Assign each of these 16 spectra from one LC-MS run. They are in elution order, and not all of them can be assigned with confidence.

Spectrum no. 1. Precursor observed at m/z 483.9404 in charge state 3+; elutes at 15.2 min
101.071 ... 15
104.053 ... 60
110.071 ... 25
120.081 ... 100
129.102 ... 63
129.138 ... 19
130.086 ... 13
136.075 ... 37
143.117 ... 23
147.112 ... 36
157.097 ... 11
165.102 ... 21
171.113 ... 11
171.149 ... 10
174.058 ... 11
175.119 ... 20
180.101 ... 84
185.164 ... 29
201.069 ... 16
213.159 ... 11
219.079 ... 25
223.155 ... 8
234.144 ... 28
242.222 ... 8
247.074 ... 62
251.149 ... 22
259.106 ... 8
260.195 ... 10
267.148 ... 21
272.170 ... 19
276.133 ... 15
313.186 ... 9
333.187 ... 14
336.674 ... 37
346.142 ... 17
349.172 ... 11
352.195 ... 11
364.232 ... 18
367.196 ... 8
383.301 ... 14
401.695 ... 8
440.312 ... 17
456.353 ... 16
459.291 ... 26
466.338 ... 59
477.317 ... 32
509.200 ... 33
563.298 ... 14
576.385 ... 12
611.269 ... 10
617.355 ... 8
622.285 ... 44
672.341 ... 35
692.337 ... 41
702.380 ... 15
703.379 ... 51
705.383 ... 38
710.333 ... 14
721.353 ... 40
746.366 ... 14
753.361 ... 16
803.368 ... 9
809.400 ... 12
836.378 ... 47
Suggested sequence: HLIIVQDGDPSKK
Match probability: 0.90
Formula: C64H108N18O20
Precursor mass error: +0.4 ppm
Share of listed intensity explained: 18%
From protein: UDP-arabinopyranose mutase 2 (RGP2, Q9LFW1)
Taxon: Arabidopsis thaliana
Observed mass: 1448.799 Da
Peptide ends: one end was not made by the enzyme
Interpreted peaks:
101.071	imm Q
110.071	imm H
129.102	y1-H2O
130.086	y1-NH3
147.112	y1
223.155	a2
251.149	b2
364.232	b3
459.291	y4
477.317	b4
576.385	b5
746.366	y7

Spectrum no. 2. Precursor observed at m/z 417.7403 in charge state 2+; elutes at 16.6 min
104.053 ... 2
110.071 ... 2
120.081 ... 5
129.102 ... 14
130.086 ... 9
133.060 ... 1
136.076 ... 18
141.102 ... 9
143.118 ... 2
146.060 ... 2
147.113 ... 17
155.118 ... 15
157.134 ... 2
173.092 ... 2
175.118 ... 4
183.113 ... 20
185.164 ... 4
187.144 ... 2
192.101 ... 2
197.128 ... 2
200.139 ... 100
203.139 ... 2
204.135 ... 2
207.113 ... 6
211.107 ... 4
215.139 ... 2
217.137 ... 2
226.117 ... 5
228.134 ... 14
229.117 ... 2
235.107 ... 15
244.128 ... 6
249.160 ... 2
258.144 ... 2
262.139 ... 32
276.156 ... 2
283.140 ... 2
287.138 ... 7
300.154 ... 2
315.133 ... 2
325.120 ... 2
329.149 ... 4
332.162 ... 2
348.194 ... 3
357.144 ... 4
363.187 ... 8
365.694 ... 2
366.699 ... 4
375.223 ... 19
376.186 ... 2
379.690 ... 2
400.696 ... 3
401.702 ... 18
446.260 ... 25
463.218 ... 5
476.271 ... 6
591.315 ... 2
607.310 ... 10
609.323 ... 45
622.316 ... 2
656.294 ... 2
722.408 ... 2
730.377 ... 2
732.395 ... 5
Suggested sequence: IVEAFAGK
Match probability: 0.45
Observed mass: 833.466 Da
Interpreted peaks:
120.081	imm F
129.102	y1-H2O
130.086	y1-NH3
147.113	y1
185.164	a2
204.135	y2
258.144	y3-NH3
622.316	y6

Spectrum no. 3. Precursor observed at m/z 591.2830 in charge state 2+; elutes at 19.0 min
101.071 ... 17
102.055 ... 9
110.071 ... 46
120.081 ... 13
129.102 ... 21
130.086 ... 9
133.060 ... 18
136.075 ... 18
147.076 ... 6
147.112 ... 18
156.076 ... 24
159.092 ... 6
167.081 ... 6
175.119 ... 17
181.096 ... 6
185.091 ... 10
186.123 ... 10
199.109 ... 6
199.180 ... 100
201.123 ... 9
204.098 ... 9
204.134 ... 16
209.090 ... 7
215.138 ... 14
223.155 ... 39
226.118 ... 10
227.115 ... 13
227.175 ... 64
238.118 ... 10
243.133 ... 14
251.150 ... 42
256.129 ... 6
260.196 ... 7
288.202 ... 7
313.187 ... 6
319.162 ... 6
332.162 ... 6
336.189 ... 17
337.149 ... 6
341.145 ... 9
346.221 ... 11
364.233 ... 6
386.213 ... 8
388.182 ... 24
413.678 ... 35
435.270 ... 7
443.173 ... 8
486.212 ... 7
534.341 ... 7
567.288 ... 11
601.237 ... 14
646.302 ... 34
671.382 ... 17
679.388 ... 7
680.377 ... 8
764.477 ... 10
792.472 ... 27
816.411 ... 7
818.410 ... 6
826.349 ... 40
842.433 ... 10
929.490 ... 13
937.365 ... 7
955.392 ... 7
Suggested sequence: LLEPQDC[+57.0215]VAH
Match probability: 0.99
Formula: C50H80N14O17S
Precursor mass error: -2.7 ppm
Share of listed intensity explained: 38%
Observed mass: 1180.551 Da
Peptide ends: one end was not made by the enzyme
Interpreted peaks:
101.071	imm Q
102.055	imm E
110.071	imm H
156.076	y1
199.180	a2
227.115	y2
227.175	b2
341.145	PQD internal
413.678	y7++
486.212	y4
601.237	y5
826.349	y7
955.392	y8

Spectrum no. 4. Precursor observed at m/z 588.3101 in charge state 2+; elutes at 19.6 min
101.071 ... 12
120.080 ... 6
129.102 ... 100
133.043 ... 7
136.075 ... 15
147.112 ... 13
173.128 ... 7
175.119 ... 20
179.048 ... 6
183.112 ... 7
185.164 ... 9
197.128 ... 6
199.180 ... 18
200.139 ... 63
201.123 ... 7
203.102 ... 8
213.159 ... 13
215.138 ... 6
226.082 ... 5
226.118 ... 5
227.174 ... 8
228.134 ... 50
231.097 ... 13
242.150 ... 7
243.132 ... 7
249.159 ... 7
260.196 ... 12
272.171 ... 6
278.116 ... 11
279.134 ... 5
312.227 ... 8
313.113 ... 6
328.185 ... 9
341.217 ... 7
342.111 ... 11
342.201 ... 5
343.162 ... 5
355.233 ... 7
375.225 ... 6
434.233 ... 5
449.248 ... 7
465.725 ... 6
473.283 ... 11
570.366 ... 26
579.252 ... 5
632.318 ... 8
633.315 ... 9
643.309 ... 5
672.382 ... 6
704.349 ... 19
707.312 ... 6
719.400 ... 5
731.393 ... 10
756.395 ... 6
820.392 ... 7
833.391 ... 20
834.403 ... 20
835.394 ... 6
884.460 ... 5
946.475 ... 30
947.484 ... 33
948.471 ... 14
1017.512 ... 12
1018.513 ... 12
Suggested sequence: ENSLVEQDLK via the M+1 peak
Match probability: 0.75
Observed mass: 1174.606 Da (M+1 peak)
Interpreted peaks:
101.071	imm Q
129.102	y1-H2O
147.112	y1
226.082	b2-H2O
260.196	y2
313.113	b3-H2O
375.225	y3
632.318	y5
731.393	y6

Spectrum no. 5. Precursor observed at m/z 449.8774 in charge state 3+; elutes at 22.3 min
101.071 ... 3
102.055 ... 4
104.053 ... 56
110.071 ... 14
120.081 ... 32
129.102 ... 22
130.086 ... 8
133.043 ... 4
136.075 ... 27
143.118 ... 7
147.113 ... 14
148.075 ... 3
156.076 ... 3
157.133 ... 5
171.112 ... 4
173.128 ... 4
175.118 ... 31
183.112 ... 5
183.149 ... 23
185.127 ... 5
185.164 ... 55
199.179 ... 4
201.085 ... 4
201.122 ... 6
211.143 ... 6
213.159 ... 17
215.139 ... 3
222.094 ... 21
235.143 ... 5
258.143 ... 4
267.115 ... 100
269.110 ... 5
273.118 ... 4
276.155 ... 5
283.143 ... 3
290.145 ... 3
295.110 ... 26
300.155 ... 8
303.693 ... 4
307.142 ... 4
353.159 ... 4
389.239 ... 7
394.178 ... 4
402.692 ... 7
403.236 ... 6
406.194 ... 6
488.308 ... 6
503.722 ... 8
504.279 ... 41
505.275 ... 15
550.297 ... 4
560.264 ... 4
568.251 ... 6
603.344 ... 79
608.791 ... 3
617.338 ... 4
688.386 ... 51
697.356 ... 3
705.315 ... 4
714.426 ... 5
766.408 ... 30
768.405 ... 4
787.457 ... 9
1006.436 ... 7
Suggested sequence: MPISDVHNFC[+57.0215]K
Match probability: 0.98
Formula: C58H90N16O17S2
Precursor mass error: -0.6 ppm
Share of listed intensity explained: 23%
Observed mass: 1346.610 Da
Peptide ends: one end was not made by the enzyme
Interpreted peaks:
104.053	imm M
110.071	imm H
120.081	imm F
129.102	y1-H2O
130.086	y1-NH3
133.043	imm C(cam)
147.113	y1
307.142	y2
353.159	y5++
394.178	y6-NH3++
402.692	y6++
406.194	y10+++
503.722	y8++
560.264	y9++
568.251	y4
608.791	y10++
705.315	y5
1006.436	y8

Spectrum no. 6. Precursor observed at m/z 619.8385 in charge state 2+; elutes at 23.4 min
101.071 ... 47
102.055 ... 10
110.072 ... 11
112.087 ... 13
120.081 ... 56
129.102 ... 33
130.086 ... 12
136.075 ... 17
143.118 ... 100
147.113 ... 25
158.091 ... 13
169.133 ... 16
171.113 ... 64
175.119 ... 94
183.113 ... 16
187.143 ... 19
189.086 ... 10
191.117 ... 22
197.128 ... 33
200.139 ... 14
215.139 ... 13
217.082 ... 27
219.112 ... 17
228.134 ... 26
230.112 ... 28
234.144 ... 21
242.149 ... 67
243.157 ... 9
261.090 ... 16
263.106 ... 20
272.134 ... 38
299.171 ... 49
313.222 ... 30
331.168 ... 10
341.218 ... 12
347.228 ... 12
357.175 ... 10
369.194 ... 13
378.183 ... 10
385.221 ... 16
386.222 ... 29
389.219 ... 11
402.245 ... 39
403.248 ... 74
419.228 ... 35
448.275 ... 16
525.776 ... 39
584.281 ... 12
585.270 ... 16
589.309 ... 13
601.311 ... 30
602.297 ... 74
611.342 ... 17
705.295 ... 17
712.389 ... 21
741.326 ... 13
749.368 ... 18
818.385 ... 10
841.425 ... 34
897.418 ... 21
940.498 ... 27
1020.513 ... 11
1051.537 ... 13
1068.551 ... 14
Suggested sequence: AVQVETYTLSK
Match probability: 0.99
Formula: C55H91N13O19
Precursor mass error: +5.7 ppm
Share of listed intensity explained: 35%
Observed mass: 1237.662 Da
Peptide ends: one end was not made by the enzyme
Interpreted peaks:
101.071	imm Q
102.055	imm E
129.102	y1-H2O
130.086	y1-NH3
136.075	imm Y
143.118	a2
147.113	y1
171.113	b2
234.144	y2
299.171	b3
347.228	y3
357.175	QVE internal
448.275	y4
525.776	y9-H2O++
611.342	y5
712.389	y6
841.425	y7
940.498	y8
1051.537	y9-NH3
1068.551	y9

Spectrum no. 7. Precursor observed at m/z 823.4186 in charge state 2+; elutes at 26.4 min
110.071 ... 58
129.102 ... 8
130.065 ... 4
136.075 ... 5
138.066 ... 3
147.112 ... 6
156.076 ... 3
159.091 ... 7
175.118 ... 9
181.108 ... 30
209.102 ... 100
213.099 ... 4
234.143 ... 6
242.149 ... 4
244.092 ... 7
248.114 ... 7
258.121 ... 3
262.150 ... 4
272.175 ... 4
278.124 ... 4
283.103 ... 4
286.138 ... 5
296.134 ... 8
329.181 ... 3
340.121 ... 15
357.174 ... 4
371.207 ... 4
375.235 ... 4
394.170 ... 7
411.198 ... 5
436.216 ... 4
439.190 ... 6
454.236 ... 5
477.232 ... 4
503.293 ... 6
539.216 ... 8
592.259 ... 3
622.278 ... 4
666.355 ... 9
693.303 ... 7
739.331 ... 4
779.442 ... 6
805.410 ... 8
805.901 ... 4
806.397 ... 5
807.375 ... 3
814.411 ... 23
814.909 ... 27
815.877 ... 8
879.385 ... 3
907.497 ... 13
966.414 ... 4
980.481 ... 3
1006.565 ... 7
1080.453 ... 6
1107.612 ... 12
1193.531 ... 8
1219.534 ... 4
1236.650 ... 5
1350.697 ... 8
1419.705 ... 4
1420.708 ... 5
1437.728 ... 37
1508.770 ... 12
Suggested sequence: HASNETVQLYQLSR
Match probability: 0.99
Formula: C70H112N22O24
Precursor mass error: +0.4 ppm
Share of listed intensity explained: 69%
From protein: Mitochondrial pyruvate carrier 1 (MPC1, Q949R9)
Taxon: Arabidopsis thaliana
Observed mass: 1644.823 Da
Peptide ends: one end was not made by the enzyme
Interpreted peaks:
110.071	imm H
136.075	imm Y
175.118	y1
181.108	a2
209.102	b2
242.149	QL internal
244.092	NE internal
262.150	y2
278.124	b3-H2O
296.134	b3
329.181	TVQ internal
375.235	y3
503.293	y4
539.216	b5
666.355	y5
739.331	b7
779.442	y6
814.411	parent-H2O++
814.909	parent-NH3++
907.497	y7
980.481	b9
1006.565	y8
1107.612	y9
1236.650	y10
1350.697	y11
1420.708	y12-NH3
1437.728	y12
1508.770	y13

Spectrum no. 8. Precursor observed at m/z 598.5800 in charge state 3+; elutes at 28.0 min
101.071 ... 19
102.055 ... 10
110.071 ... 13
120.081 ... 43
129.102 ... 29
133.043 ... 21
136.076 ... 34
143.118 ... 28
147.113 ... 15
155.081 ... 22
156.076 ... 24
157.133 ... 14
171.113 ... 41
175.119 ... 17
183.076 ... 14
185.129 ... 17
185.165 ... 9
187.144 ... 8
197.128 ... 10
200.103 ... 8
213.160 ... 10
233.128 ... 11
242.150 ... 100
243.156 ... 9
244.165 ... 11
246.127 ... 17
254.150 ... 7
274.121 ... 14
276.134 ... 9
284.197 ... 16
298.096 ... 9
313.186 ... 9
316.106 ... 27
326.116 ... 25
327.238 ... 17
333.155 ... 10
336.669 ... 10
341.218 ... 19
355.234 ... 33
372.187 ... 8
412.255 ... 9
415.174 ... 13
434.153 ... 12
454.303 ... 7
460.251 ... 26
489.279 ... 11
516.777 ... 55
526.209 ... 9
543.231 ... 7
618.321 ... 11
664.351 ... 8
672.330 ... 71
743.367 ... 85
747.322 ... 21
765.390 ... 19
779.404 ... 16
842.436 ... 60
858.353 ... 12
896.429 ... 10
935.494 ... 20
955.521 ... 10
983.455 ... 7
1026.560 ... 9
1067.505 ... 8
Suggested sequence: EAENSDC[+57.0215]LQGFQVC[+57.0215]H
Match probability: 0.90
Formula: C72H108N22O28S2
Precursor mass error: +2.1 ppm
Share of listed intensity explained: 19%
Observed mass: 1792.718 Da
Peptide ends: one end was not made by the enzyme
Interpreted peaks:
101.071	imm Q
102.055	a1
110.071	imm H
120.081	imm F
133.043	imm C(cam)
156.076	y1
183.076	b2-H2O
298.096	y2-H2O
316.106	y2
415.174	y3
526.209	y4-NH3
543.231	y4
747.322	y6
858.353	y7-NH3

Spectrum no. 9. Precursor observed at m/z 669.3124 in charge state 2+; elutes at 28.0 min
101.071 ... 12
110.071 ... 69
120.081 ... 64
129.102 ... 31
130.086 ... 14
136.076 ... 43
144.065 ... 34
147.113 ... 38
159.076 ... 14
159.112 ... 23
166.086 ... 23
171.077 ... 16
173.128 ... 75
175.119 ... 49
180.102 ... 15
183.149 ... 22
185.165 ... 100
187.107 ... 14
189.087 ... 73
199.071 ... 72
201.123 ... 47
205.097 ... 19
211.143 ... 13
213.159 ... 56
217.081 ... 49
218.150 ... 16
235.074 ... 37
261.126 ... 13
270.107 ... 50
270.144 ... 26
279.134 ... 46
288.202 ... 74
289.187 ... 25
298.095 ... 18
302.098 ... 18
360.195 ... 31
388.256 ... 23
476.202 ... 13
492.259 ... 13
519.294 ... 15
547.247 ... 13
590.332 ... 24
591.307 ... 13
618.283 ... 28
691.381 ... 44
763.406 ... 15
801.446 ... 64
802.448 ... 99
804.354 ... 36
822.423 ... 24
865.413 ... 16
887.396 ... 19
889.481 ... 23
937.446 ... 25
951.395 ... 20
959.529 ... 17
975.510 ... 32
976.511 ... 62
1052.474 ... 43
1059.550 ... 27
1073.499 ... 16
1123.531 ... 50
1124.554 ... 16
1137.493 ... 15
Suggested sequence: SISVM[+15.9949]WAQEDR
Match probability: 0.90
Formula: C56H88N16O20S
Precursor mass error: +1.6 ppm
Share of listed intensity explained: 15%
Observed mass: 1336.610 Da
Peptide ends: one end was not made by the enzyme
Interpreted peaks:
101.071	imm Q
173.128	a2
175.119	y1
201.123	b2
270.144	b3-H2O
476.202	y7++
547.247	y4
618.283	y5
887.396	y7-CH4SO
951.395	y7
1073.499	y9-CH4SO
1137.493	y9

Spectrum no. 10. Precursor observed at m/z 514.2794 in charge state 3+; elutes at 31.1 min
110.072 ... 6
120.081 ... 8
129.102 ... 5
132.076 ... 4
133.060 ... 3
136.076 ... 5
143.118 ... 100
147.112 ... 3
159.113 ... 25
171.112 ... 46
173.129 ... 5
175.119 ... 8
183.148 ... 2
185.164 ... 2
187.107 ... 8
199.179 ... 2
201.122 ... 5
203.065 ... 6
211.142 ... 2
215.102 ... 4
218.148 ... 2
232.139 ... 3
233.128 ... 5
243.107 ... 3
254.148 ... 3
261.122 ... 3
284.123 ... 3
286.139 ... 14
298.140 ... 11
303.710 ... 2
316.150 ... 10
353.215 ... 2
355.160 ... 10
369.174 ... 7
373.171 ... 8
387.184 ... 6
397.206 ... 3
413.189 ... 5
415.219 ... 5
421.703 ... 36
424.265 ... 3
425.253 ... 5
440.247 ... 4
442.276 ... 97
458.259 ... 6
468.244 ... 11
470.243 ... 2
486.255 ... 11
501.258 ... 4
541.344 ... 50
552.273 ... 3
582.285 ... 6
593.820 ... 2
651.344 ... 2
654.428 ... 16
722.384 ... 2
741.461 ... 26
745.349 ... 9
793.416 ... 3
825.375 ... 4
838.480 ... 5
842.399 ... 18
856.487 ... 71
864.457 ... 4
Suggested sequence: NQLLAHAAAVDVYR
Match probability: 0.75
Observed mass: 1539.816 Da
Interpreted peaks:
110.072	imm H
136.076	imm Y
175.119	y1
243.107	b2
501.258	y9++
552.273	y4
593.820	b12-NH3++
651.344	y5
722.384	y6
793.416	y7
864.457	y8

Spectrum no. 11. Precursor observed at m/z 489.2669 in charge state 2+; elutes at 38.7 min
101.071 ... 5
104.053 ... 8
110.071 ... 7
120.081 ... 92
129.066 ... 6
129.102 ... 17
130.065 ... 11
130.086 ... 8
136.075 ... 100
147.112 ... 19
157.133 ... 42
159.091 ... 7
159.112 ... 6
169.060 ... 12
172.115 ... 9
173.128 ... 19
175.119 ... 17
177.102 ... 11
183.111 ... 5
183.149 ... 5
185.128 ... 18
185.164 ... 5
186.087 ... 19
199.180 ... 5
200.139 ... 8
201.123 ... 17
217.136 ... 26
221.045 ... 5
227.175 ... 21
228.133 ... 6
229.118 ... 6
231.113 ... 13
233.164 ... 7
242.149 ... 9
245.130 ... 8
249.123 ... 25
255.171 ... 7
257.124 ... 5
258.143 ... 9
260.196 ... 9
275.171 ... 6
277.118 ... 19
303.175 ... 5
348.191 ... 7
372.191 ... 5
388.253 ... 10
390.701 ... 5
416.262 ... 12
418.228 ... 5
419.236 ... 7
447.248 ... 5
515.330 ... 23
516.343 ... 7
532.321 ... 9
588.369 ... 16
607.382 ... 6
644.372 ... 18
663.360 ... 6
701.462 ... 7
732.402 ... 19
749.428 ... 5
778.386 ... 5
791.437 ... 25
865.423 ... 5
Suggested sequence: MLAEIFPR via the M+1 peak
Match probability: 0.45
Close rivals: M[+15.9949]LESLIQK - 0.15
The evidence is split between these peptides.
Observed mass: 976.519 Da (M+1 peak)
Interpreted peaks for the first candidate:
104.053	imm M
120.081	imm F
175.119	y1
217.136	a2
245.130	b2
419.236	y3
532.321	y4
732.402	y6

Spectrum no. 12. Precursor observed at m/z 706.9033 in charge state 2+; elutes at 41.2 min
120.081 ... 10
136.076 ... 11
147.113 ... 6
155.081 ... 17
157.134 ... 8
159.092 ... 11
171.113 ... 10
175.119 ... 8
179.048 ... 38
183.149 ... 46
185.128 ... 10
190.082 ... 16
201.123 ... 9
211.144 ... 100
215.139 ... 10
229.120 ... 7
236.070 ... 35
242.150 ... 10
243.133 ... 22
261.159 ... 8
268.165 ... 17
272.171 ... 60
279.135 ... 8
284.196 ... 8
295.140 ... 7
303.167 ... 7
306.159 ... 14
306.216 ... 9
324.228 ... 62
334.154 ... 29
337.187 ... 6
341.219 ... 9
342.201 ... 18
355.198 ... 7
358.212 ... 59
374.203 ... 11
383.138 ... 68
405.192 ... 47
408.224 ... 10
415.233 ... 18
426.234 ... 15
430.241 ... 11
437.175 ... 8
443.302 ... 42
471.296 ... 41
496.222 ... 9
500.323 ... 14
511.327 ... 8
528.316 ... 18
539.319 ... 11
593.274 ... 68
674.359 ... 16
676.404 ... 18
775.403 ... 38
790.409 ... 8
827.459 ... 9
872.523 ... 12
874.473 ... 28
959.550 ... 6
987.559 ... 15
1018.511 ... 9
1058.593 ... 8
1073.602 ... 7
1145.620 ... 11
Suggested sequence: PGLSALVTGGASGIGR
Match probability: 0.90
Formula: C60H105N19O20
Precursor mass error: +9.7 ppm
Share of listed intensity explained: 17%
Observed mass: 1411.792 Da
Interpreted peaks:
155.081	b2
175.119	y1
268.165	b3
337.187	b4-H2O
355.198	b4
408.224	b5-H2O
426.234	b5
511.327	a6
539.319	b6
674.359	y8
775.403	y9
874.473	y10
987.559	y11
1058.593	y12
1145.620	y13

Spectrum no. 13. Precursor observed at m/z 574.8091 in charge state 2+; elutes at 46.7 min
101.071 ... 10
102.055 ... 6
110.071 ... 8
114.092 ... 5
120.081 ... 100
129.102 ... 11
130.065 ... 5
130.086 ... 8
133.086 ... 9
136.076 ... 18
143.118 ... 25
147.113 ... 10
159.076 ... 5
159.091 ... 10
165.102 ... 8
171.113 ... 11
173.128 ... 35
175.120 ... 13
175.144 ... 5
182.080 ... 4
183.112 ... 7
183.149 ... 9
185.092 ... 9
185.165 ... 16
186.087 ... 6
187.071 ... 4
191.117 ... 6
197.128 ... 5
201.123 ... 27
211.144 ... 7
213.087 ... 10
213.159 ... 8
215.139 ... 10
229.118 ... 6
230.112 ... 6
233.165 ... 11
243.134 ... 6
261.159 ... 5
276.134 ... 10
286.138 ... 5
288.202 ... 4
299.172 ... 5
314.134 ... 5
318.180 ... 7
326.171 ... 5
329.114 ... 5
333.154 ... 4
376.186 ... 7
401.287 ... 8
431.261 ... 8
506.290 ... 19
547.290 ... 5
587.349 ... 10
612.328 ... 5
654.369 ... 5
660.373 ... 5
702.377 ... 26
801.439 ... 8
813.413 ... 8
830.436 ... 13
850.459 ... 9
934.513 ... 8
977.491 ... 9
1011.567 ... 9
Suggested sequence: GLFQDADLLR via the M+1 peak
Match probability: 0.99
Formula: C51H82N14O16
Share of listed intensity explained: 35%
Observed mass: 1147.604 Da (M+1 peak)
Interpreted peaks:
101.071	imm Q
120.081	imm F
143.118	a2
171.113	b2
175.120	y1
288.202	y2
318.180	b3
401.287	y3
587.349	y5
702.377	y6
813.413	y7-NH3
830.436	y7

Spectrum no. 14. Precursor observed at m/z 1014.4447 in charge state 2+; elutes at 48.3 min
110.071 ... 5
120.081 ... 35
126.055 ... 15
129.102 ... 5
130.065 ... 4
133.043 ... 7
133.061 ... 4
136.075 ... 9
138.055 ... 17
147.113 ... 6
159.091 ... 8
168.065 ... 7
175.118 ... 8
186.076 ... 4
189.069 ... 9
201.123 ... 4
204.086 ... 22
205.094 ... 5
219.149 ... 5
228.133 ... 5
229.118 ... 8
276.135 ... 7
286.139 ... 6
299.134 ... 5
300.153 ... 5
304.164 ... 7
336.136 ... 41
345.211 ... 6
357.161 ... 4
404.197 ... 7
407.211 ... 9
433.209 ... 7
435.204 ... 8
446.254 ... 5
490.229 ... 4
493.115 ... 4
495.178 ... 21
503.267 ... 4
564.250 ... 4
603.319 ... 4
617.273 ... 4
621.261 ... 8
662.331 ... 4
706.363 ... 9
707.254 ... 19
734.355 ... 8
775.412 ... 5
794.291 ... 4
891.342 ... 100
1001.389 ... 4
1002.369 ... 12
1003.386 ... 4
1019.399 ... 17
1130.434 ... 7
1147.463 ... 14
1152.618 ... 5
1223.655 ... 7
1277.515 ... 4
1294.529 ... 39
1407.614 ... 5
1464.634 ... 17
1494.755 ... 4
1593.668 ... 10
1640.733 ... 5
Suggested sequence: MGFVEGIFQQPSPDC[+57.0215]C[+57.0215]R
Match probability: 0.99
Formula: C86H130N24O27S3
Precursor mass error: +2.4 ppm
Share of listed intensity explained: 68%
Observed mass: 2026.875 Da
Peptide ends: one end was not made by the enzyme
Interpreted peaks:
120.081	imm F
133.043	imm C(cam)
175.118	y1
189.069	b2
201.123	VE-CO internal
229.118	VE internal
276.135	FQ internal
286.139	VEG internal
300.153	EGI internal
304.164	GFV internal
336.136	b3
407.211	a4
433.209	GFVE internal
435.204	b4
495.178	y3
564.250	b5
621.261	b6
707.254	y5
734.355	b7
794.291	y6
891.342	y7
1001.389	y8-H2O
1002.369	y8-NH3
1019.399	y8
1130.434	y9-NH3
1147.463	y9
1277.515	y10-NH3
1294.529	y10
1407.614	y11
1464.634	y12
1593.668	y13

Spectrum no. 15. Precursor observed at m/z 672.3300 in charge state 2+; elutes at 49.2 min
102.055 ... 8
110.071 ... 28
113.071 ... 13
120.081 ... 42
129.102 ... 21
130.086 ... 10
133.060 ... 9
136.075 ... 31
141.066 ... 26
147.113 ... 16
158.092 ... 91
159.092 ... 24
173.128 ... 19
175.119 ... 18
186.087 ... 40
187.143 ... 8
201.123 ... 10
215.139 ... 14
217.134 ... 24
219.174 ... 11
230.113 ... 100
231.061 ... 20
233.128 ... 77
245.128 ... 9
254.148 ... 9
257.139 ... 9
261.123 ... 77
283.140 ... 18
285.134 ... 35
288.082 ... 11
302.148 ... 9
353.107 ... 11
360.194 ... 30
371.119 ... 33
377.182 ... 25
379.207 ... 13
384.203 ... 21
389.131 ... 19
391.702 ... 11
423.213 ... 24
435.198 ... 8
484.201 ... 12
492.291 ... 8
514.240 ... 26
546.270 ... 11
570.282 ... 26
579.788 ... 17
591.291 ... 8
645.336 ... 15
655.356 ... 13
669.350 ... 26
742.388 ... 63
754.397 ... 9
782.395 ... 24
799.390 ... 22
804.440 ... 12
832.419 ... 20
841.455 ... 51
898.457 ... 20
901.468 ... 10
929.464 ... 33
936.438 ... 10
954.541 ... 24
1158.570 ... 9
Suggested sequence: NAPYVWVHFPN
Match probability: 0.99
Formula: C66H86N16O15
Precursor mass error: -0.3 ppm
Share of listed intensity explained: 43%
From protein: LL-diaminopimelate aminotransferase, chloroplastic (DAP, Q93ZN9)
Taxon: Arabidopsis thaliana
Observed mass: 1342.645 Da
Peptide ends: one end was not made by the enzyme
Interpreted peaks:
110.071	imm H
120.081	imm F
133.060	y1
136.075	imm Y
158.092	a2
159.092	imm W
186.087	b2
230.113	y2
283.140	b3
360.194	PYV internal
377.182	y3
384.203	VHF internal
423.213	WVH internal
514.240	y4
546.270	PYVW internal
570.282	WVHF internal
579.788	y9++
645.336	PYVWV internal
782.395	PYVWVH internal
799.390	y6
898.457	y7
1158.570	y9

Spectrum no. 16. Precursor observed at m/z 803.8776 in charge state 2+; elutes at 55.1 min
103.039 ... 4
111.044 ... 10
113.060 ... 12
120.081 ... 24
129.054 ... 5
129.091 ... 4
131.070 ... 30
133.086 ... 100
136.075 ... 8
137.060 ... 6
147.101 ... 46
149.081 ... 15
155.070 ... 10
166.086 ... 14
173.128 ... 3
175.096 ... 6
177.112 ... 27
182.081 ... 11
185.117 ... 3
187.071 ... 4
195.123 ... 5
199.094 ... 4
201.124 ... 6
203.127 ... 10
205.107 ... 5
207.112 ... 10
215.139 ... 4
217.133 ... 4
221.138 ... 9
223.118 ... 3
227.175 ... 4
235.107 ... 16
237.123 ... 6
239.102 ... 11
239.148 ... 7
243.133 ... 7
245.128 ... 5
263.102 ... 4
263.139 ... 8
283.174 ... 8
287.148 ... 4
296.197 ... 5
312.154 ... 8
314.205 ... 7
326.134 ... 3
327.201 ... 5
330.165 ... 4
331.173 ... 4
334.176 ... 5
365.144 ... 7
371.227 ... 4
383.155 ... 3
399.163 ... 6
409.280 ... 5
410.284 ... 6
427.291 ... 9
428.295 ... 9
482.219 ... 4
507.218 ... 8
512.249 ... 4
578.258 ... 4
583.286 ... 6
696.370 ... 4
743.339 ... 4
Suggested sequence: SFVTTDVNPFFDAF
Match probability: 0.60
Observed mass: 1605.741 Da
Interpreted peaks:
120.081	imm F
166.086	y1
207.112	a2
235.107	b2
237.123	y2
334.176	b3
743.339	y6

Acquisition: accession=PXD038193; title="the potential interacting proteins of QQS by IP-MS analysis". The sample is from Arabidopsis thaliana. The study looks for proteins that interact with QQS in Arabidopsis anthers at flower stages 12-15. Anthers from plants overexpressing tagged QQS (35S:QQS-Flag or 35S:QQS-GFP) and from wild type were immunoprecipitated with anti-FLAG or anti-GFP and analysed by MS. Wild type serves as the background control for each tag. Conditions of this sample: material: anthers; time: flower stage 12-15; genotype: wild type; extract: anti-FLAG immunoprecipitation. The digestion used trypsin. Data were collected with HCD fragmentation on LTQ.